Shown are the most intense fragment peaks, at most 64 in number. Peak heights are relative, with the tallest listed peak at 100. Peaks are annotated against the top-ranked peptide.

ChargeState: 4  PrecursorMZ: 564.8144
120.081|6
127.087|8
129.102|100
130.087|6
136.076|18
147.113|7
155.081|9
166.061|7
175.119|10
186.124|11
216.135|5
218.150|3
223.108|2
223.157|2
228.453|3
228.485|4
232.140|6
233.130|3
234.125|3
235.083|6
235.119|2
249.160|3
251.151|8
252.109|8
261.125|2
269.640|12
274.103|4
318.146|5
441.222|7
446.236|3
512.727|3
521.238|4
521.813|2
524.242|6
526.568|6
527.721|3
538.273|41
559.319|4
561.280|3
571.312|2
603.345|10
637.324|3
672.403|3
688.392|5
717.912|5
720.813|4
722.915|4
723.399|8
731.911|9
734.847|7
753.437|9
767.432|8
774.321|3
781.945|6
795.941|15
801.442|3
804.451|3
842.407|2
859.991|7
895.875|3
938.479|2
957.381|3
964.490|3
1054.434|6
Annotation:
175.119	y1
441.222	y3
538.273	y4
269.640	y4 2+
723.399	y6
938.479	y9
521.813	b9 2+
603.345	b10 2+
688.392	b12 2+
731.911	b13 2+
767.432	b14 2+
795.941	b15 2+
859.991	b16 2+
261.125	y4-NH3 2+
722.915	b13-H2O 2+
223.108	a2
136.076	immonium Y
Assignment: SYLRRPAVVYIGSAGKPHER
Estimated confidence: firm
Mods: none | Elemental formula: C101H162N32O27 | Calculated mass: 2255.2287 Da | Precursor mass error: -0.1 ppm | Neutral mass: 2255.228 Da | Order not shown by the fragments: S1-V9, H18-E19

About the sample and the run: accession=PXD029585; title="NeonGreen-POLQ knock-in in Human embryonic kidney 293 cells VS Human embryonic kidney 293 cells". Sample: Homo sapiens. The sample: strain: HEK-293T; material: nuclear extract; extract: mNeonGreen-Trap immunoprecipitation. Proteins were cut into peptides with trypsin. Spectra were acquired by HCD fragmentation; the instrument was Orbitrap Exploris 480.